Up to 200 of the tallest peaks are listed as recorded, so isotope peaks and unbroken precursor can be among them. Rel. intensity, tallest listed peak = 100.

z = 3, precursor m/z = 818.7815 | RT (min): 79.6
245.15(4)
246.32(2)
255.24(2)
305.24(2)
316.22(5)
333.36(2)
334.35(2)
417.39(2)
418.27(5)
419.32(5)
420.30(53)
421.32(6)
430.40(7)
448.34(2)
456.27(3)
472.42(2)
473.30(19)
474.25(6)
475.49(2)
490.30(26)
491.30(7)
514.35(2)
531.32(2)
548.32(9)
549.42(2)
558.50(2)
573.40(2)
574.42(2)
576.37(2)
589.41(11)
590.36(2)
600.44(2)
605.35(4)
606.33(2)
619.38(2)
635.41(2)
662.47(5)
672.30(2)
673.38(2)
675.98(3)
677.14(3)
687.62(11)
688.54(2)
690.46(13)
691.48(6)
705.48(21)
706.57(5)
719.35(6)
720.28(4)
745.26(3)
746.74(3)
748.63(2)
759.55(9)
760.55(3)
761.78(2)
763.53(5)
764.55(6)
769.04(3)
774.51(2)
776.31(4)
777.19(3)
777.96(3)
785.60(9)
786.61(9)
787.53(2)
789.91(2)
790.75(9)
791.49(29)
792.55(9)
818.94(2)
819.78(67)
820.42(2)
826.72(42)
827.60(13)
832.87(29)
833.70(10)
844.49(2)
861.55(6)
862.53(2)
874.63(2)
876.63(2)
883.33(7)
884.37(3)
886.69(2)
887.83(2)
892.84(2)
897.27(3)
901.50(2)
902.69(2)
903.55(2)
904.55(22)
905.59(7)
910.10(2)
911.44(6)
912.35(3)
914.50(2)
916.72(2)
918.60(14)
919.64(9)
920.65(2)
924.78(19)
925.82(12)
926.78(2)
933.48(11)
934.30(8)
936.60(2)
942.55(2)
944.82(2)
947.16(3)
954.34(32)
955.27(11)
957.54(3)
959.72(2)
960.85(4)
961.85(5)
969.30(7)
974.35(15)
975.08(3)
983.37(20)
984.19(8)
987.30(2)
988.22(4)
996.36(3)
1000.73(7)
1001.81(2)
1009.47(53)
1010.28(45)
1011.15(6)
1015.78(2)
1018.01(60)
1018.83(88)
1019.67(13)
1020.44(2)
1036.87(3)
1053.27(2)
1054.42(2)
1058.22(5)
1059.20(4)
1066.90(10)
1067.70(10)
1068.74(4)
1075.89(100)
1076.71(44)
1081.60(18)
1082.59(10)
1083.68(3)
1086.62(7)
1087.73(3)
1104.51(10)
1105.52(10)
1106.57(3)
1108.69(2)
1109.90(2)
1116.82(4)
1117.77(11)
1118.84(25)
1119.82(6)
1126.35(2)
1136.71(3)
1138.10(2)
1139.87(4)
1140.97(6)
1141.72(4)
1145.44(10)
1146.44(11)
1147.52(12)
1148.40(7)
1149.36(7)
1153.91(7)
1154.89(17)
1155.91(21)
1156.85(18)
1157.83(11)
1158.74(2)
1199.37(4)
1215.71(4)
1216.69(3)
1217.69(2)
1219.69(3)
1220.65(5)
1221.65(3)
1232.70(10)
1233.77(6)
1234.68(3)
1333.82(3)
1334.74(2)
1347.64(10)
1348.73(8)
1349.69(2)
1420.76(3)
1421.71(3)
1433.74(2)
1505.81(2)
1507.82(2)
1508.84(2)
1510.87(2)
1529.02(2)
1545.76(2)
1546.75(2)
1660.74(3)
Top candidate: [+304.2054]-DQGGELLSLRYDLTVPFAR
P(correct): 99%
Mods: an iTRAQ 8-plex tag on the N-terminus | Formula: C103[13C]7H176N29[15N]O33 | Theoretical neutral mass: 2453.3221 Da | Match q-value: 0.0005
Marked peaks:
420.30  b1
421.32  b1 13C
473.30  y4-NH3
474.25  y4-NH3 13C
490.30  y4
491.30  y4 13C
548.32  b2
549.42  b2 13C
589.41  y5
590.36  y5 13C
605.35  b3
606.33  b3 13C
662.47  b4
675.98  y11 2+
687.62  b10 2+
690.46  y6
691.48  y6 13C
769.04  b11 2+
785.60  y7-H2O
791.49  b5
792.55  b5 13C
826.72  b12 2+
832.87  y14 2+
904.55  b6
905.59  b6 13C
918.60  y8
919.64  y8 13C
924.78  b14-H2O 2+
933.48  b14 2+
954.34  y17 2+
974.35  b15-H2O 2+
983.37  b15 2+
1018.01  y18 2+
1081.60  y9
1082.59  y9 13C
1086.62  b8-H2O
1087.73  b8-H2O 13C
1105.52  b17 2+

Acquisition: The material is from Rattus rattus. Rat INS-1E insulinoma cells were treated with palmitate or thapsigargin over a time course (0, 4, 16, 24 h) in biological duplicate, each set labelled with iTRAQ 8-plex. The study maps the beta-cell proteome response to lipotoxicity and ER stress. Sample conditions: material: INS-1E insulinoma cells; strain: INS-1E. Proteins were subjected to digestion with trypsin. MS/MS on LTQ Orbitrap Velos, fragmentation by CID. The fragment scans are low resolution (about ±0.5 m/z).